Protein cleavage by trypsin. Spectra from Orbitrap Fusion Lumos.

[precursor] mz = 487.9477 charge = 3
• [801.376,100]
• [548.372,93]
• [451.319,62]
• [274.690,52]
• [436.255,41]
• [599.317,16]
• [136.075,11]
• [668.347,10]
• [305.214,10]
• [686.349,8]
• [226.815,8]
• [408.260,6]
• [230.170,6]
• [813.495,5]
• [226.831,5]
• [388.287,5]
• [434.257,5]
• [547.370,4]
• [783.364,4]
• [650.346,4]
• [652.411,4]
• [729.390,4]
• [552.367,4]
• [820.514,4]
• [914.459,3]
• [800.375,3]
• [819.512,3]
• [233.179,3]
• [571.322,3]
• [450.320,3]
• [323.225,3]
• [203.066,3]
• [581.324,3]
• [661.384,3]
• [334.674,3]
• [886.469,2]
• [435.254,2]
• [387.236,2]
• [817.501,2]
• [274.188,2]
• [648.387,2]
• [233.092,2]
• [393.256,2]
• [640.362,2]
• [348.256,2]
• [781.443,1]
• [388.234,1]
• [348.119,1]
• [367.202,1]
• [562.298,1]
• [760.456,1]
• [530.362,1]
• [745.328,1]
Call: [TMTpro]-MYSDLPK[TMTpro] (prob. 98%)
PTMs: a TMTpro tag on the N-terminus and a TMTpro tag on K7 | Chemical formula: C54[13C]14H110N10[15N]4O18S | Calculated monoisotopic mass: 1460.8194 Da | Precursor error: +1.3 ppm | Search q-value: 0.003 | Precursor neutral mass: 1460.821 Da | Order taken from the database: none
Labelled peaks:
ion	m/z
Imm-Y	136.075
SD internal	203.066
y2^2	274.690
whole tag	305.214
a1	408.260
b1	436.255
y1	451.319
y2-H2O	530.362
y2	548.372
a2	571.322
b2	599.317
b3	686.349
b4-H2O	783.364
b4	801.376
a5	886.469
b5	914.459